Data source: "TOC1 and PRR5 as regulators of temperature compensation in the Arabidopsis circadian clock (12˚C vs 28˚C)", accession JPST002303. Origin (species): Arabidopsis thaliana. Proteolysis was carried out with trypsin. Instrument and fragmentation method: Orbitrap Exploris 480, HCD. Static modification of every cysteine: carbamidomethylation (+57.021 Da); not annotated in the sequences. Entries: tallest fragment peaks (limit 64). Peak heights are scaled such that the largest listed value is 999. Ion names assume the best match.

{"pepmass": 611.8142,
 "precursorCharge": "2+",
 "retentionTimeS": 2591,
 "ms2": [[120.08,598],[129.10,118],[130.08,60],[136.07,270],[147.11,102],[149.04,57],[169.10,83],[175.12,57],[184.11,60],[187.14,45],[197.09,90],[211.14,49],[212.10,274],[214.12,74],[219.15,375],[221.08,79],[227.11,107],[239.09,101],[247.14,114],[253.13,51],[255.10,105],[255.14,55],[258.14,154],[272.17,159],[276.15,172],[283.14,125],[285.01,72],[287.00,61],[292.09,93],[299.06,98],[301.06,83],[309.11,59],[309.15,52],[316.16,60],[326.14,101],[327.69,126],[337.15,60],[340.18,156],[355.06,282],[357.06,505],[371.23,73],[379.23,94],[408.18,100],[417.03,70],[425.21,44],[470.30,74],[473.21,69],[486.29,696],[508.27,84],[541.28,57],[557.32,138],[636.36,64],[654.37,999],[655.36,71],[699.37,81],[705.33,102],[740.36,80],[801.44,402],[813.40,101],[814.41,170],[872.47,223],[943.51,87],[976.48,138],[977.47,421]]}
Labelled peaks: y1 at 175.12 | y2 at 272.17 | y3 at 371.23 | y4 at 470.30 | y6 at 699.37 | y7 at 813.40 | y8 at 976.48 | b2 at 247.14 | y2-NH3 at 255.14 | a2 at 219.15 | Imm-F at 120.08 | Imm-Y at 136.07
Possible identities:
  FVYNNDVVPR (confidence 99%)
Modified residues: none; Share of listed intensity explained: 21%; Bonds covered: 7 of 9